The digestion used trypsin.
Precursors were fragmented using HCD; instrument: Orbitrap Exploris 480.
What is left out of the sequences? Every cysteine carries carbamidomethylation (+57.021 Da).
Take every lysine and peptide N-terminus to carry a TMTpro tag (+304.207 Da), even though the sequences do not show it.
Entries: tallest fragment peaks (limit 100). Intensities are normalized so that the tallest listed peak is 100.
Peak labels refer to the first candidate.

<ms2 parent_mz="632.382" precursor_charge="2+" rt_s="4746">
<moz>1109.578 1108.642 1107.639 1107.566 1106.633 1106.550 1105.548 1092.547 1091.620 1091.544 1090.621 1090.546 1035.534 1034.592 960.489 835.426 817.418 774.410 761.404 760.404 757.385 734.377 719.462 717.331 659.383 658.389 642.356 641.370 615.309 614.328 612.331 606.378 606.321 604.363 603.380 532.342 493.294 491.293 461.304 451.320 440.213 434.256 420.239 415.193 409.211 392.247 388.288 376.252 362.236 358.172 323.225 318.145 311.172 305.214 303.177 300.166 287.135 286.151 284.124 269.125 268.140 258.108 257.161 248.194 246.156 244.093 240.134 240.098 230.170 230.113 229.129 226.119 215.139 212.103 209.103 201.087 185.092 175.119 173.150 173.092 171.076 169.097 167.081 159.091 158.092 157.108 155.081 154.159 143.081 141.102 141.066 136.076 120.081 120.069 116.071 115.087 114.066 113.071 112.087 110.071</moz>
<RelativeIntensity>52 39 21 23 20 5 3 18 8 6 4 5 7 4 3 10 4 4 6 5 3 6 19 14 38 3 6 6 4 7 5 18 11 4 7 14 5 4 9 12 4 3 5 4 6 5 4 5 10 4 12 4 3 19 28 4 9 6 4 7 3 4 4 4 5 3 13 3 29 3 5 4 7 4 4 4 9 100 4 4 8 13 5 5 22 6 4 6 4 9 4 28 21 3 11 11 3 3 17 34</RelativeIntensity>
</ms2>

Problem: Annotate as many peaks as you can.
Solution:
- imm. R-NH3, 112.087
- y1-H2O, 157.108
- y1-NH3, 158.092
- y1, 175.119
- y2-NH3, 286.151
- y2, 303.177
- cleaved tag, 305.214
- b1, 392.247
- y3-NH3, 415.193
- b2, 493.294
- b3, 606.378
- y5, 658.389
- b4, 719.462

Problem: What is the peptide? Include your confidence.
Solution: STLLIEQR, 0.99